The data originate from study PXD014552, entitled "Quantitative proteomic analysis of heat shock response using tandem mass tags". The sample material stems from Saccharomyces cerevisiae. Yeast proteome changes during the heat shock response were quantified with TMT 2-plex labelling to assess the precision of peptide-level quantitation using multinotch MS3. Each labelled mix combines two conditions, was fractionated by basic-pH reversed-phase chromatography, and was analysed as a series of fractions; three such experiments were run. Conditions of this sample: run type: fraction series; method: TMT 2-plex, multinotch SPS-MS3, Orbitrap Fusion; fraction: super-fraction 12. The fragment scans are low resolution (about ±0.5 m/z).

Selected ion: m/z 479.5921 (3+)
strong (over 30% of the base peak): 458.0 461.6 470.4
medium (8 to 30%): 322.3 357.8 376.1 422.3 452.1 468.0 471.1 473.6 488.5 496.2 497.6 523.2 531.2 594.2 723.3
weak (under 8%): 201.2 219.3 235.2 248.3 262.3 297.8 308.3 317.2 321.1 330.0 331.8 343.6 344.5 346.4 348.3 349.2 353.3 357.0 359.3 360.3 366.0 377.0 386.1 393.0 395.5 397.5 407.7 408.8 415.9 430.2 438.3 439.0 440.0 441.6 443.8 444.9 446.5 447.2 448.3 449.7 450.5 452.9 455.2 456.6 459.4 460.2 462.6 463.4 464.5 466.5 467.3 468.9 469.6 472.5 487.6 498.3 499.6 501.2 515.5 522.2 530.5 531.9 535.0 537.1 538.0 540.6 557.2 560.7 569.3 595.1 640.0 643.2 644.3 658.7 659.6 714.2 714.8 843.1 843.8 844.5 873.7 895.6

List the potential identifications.
[+229.1629]-EHFAEAM[+15.9949]K[+229.1629]
Reliability: 99%

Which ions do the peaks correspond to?
322.3 → b3^2+
357.8 → b4^2+
376.1 → y1
377.0 → y1 13C
422.3 → b5^2+
458.0 → b6^2+
471.1 → y6^2+
473.6 → prec-H2O^3+
496.2 → b2
523.2 → y2
594.2 → y3
595.1 → y3 13C
643.2 → b3
644.3 → b3 13C
714.2 → b4
723.3 → y4

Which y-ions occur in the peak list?
y1, y2, y3, y4 and y6.